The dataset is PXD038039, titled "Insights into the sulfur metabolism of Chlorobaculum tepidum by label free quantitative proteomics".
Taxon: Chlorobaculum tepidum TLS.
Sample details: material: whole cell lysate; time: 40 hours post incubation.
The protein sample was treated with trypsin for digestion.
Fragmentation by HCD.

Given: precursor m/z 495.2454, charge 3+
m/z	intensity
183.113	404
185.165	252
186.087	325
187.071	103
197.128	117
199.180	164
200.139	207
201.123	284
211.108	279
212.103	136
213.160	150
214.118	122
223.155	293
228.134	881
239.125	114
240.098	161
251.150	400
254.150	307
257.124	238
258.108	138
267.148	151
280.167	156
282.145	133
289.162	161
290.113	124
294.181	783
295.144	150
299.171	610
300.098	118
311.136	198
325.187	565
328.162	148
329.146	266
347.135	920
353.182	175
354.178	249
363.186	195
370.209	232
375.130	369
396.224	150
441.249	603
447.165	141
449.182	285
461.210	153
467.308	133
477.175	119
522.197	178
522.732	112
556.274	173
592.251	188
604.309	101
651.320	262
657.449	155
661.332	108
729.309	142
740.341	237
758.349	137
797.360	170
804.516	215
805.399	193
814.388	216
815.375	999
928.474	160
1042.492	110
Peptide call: LNAAADLGN[Ammonia-loss]GYFFK 75%
Measured neutral mass: 1482.714 Da
Peak annotations: {"a2": 200.139, "b2-NH3": 211.108, "int AAA": 214.118, "b2": 228.134, "int NAA": 257.124, "int AAD": 258.108, "b3-NH3": 282.145, "y2": 294.181, "b3": 299.171, "int NAAA": 328.162, "int AAAD": 329.146, "b4-NH3": 353.182, "b4": 370.209, "int GN[Ammonia-loss]GY": 375.130, "b5": 441.249, "b6": 556.274, "y4": 604.309, "y5": 661.332, "y6": 758.349, "y7": 815.375}